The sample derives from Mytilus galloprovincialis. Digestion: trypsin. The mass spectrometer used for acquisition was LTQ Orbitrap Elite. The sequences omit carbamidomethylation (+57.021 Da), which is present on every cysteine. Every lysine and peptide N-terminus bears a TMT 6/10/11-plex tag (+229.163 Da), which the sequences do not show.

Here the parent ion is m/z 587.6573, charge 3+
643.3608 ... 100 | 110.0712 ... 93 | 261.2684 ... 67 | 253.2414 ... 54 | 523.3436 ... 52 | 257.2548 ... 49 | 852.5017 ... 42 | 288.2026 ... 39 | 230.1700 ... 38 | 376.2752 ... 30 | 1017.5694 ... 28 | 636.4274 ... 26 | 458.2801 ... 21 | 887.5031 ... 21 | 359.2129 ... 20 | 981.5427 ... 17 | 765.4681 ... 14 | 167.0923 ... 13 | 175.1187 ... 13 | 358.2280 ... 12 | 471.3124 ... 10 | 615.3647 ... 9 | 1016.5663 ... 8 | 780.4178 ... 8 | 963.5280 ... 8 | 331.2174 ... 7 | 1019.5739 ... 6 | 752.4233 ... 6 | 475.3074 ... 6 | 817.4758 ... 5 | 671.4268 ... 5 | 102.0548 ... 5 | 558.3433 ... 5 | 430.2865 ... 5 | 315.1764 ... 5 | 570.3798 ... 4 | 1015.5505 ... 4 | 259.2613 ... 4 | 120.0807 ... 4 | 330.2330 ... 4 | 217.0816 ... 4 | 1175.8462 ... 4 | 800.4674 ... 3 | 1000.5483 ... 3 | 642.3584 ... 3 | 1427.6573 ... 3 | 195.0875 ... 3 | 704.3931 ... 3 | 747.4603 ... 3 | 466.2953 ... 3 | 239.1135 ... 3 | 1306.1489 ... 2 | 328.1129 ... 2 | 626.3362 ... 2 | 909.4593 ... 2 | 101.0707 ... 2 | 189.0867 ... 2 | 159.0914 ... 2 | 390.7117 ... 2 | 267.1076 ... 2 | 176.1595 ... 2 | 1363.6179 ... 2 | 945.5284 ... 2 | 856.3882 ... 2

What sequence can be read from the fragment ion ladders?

With m/z 587.6573 and charge 3+, the precursor has a neutral mass of 1759.950 Da.

The y series goes from the C-terminus, and its starting value is water plus a proton (19.018):
y1 376.2752: +357.2574 = K(+229.16)
y2 523.3436: +147.0684 = F
y3 636.4274: +113.0838 = L/I
y4 765.4681: +129.0407 = E
y5 852.5017: +87.0336 = S
y6 981.5427: +129.0410 = E
Whole peptide (MH+) minus the last y ion: 779.41 = unidentified residues

From a start of one proton (1.007), the b ions read from the N-terminal end:
b1 359.2129: +358.2056 = E with the terminal +229.16
b2 458.2801: +99.0672 = V
b4 643.3608: +185.0807 = maybe A + N, or G + Q; order not shown
b5 780.4178: +137.0570 = H
b6 909.4593: +129.0415 = E

Combined: EV[185.0807]HESELFK. These steps give only the mass of each gap. Any L could be I.

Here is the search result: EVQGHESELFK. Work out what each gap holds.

The gap of 185.0807 is QG, calculated 185.080.
Calculated mass 1759.951 Da; observed 1759.950 Da.

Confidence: 0.99
Matched peaks: 101.07 [imm(Q)]; 102.05 [imm(E)]; 110.07 [imm(H)]; 120.08 [imm(F)]; 167.09 [int(GH-CO)]; 189.09 [int(ES-CO)]; 195.09 [int(GH)]; 217.08 [int(ES)]; 230.17 [tag ion]; 239.11 [int(HE-CO)]; 267.11 [int(HE)]; 331.22 [a1]; 359.21 [b1]; 376.28 [y1]; 390.71 [b5²⁺]; 430.29 [a2]; 458.28 [b2]; 523.34 [y2]; 558.34 [a3]; 615.36 [a4]; 626.34 [b4-NH3]; 636.43 [y3]; 643.36 [b4]; 747.46 [y4-H2O]; 752.42 [a5]; 765.47 [y4]; 780.42 [b5]; 852.50 [y5]; 909.46 [b6]; 963.53 [y6-H2O]; 981.54 [y6]